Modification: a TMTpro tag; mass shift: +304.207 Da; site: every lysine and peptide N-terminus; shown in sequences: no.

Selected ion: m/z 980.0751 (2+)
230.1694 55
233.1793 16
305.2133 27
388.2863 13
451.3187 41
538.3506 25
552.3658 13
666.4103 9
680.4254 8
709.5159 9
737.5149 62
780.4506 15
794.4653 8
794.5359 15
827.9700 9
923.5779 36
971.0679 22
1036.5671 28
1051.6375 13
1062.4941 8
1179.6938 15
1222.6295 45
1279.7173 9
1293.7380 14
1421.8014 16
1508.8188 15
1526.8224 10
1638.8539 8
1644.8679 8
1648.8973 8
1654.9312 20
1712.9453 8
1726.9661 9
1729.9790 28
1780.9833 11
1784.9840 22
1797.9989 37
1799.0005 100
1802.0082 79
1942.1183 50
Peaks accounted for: 305.2133 (cleaved tag), 451.3187 (y1), 538.3506 (y2), 666.4103 (y3), 709.5159 (a1), 737.5149 (b1), 780.4506 (y4), 794.5359 (b2), 923.5779 (b3), 971.0679 (precursor-H2O^2), 1036.5671 (y7), 1051.6375 (b5), 1179.6938 (b6), 1222.6295 (y9), 1293.7380 (b7), 1421.8014 (b8), 1508.8188 (b9)
Interpretation: KGEGAQNQSK (99%)
Mods: only the fixed ones; Chemical formula: C65[13C]21H146N18[15N]6O26; Precursor mass error: -0.5 ppm; Matched intensity: 43%; Bonds covered: 8 of 9; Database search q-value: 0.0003; Protein: Ribosome-binding protein 1 (Rrbp1, Q99PL5); Taxon: Mus musculus; Order not fixed by the main ion series: G4-A5

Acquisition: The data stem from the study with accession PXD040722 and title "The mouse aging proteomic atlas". Sample: Mus musculus. The sample: strain: C57BL/6J; genotype: wild type; mixed in run: ages 6, 15, 24 and 30 months. Proteins were proteolysed with trypsin. Which instrument? Orbitrap Fusion Lumos.